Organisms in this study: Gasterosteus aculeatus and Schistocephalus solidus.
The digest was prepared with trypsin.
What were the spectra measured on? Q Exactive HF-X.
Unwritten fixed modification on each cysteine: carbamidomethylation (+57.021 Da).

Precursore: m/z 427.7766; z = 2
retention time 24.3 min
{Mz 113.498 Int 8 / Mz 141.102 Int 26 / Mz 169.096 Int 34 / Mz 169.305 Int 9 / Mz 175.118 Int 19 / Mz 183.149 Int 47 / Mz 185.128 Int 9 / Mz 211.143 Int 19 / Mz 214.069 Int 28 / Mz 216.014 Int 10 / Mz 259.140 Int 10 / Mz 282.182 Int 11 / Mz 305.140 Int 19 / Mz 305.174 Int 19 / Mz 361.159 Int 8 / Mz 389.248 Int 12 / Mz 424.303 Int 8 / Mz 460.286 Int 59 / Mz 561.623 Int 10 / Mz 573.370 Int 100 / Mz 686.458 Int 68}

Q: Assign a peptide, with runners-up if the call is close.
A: APIIALTR (very high)

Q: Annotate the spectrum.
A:
175.118 → y1 +R
389.248 → y3 +LT
460.286 → y4 +A
573.370 → y5 +I
686.458 → y6 +I
169.096 → b2 +AP
282.182 → b3 +I
259.140 → y2-NH3
141.102 → a2
183.149 → int(PI-CO)
185.128 → int(IA)
211.143 → int(PI)

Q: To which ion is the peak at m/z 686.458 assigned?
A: The peak at m/z 686.458 comes from y6, that is, the last 6 residues (IIALTR), charge 1+.

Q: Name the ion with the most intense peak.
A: m/z 573.370 is labelled y5, which refers to the last 5 residues (IALTR), charge 1+.